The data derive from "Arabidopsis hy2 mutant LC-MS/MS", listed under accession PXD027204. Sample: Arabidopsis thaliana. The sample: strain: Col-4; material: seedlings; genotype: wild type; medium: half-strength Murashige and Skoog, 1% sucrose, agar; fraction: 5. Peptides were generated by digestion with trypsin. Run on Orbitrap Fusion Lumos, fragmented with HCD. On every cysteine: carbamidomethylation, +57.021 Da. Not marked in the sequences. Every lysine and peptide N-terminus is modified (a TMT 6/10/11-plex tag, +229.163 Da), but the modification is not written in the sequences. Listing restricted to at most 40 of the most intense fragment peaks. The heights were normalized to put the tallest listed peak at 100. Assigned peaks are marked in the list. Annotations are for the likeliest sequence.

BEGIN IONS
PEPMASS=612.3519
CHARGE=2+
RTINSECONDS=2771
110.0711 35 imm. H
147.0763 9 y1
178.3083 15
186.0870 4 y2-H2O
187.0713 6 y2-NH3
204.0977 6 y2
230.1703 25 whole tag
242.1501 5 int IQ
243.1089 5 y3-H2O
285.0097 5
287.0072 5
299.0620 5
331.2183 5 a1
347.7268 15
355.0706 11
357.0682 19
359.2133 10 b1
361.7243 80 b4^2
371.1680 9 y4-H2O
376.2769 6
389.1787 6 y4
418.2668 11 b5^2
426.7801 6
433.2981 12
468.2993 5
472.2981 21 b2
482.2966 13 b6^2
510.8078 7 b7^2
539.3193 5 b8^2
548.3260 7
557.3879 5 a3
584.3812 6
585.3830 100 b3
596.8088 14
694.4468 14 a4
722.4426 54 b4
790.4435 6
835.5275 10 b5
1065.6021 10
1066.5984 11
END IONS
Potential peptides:
1) EILHIQGGQ (0.99)
Molecular formula: C51[13C]4H91N14[15N]O16; Mass error: +1.6 ppm; Precursor neutral mass: 1222.689 Da; Cleavage: one end was not made by the enzyme